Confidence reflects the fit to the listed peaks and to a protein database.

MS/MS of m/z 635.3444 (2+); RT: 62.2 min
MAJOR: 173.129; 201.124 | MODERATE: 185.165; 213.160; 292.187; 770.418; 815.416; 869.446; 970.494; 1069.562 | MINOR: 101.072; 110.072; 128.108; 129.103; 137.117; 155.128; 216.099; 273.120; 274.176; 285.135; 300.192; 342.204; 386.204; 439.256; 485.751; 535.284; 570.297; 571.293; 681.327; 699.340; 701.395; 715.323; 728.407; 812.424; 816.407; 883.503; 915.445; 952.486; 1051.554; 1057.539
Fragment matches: 110.072 = H immonium, 137.117 = y1-H2O, 155.128 = y1, 173.129 = a2, 201.124 = b2, 274.176 = y2-H2O, 285.135 = int. FH, 292.187 = y2, 300.192 = b3, 439.256 = y3, 485.751 = y8++, 535.284 = y9++, 570.297 = y4, 681.327 = y5-H2O, 699.340 = y5, 812.424 = y6, 869.446 = y7, 952.486 = y8-H2O, 970.494 = y8, 1051.554 = y9-H2O, 1069.562 = y9
Best candidate: TVVTGIEMFHK[Label:13C(6)15N(2)]
Confidence: 99%
Mods: a heavy SILAC label on K11 | Elemental formula: C51[13C]6H92N12[15N]2O16S | Share of listed intensity explained: 75% | Backbone bonds with an ion: 9 of 10 | Species: Homo sapiens | Precursor neutral mass: 1268.674 Da | Residues whose order the peaks leave open: T1-V2

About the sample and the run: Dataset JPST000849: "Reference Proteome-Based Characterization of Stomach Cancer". The analysed material came from Homo sapiens. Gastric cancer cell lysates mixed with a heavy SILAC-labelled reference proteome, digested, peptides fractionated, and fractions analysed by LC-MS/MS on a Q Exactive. Proteins were cut into peptides with trypsin. Mass spectrometer: Q Exactive. Fragmentation method: HCD.